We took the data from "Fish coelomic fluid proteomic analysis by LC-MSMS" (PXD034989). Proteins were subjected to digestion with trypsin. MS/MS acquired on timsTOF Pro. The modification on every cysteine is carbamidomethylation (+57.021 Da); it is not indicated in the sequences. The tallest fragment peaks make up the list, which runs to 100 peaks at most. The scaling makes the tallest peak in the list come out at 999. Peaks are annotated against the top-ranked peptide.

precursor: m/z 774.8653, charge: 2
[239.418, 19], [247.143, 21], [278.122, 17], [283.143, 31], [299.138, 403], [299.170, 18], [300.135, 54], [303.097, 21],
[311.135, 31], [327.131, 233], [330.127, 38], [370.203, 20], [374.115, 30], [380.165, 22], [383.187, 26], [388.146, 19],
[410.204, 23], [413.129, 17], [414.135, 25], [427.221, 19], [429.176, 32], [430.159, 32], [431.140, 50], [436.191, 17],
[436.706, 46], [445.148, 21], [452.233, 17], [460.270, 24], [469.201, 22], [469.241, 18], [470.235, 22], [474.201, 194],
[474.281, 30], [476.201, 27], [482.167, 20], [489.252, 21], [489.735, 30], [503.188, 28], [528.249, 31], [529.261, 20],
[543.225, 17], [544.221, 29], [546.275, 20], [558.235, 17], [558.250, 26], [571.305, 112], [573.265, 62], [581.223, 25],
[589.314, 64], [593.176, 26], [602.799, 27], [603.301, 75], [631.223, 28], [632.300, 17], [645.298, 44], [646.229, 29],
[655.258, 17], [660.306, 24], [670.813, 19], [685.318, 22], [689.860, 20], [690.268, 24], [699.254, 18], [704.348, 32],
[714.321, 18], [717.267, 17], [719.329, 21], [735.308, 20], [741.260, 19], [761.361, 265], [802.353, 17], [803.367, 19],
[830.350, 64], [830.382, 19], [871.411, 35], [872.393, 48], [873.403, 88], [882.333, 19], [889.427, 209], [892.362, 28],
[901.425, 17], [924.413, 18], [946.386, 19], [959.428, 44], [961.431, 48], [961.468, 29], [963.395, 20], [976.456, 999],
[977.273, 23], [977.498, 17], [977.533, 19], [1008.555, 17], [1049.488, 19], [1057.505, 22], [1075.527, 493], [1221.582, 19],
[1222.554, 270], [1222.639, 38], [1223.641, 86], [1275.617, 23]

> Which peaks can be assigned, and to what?
460.270 (y4) | 589.314 (y5 +E) | 704.348 (y6 +D) | 761.361 (y7 +G) | 889.427 (y8 +Q) | 976.456 (y9 +S) | 1075.527 (y10 +V) | 327.131 (b2 +YY) | 474.201 (b3 +F) | 573.265 (b4 +V) | 660.306 (b5 +S) | 571.305 (y5-H2O) | 871.411 (y8-H2O) | 872.393 (y8-NH3) | 436.706 (y8-NH3^2) | 959.428 (y9-NH3) | 1057.505 (y10-H2O) | 529.261 (y10-H2O^2) | 602.799 (y11-H2O^2) | 299.138 (a2) | 247.143 (int(FV)) | 330.127 (int(EEA)) | 388.146 (int(SQGD)) | 410.204 (int(YFV)) | 430.159 (int(QGDE)) | 431.140 (int(GDEE))

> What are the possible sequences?
YYFVSQGDEEALK
Confidence: 99%

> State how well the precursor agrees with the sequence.
The theoretical value, m/z 774.8645, yields a relative error of +1.1 ppm.

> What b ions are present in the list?
b2, b3, b4 and b5.

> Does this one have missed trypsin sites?
There are none.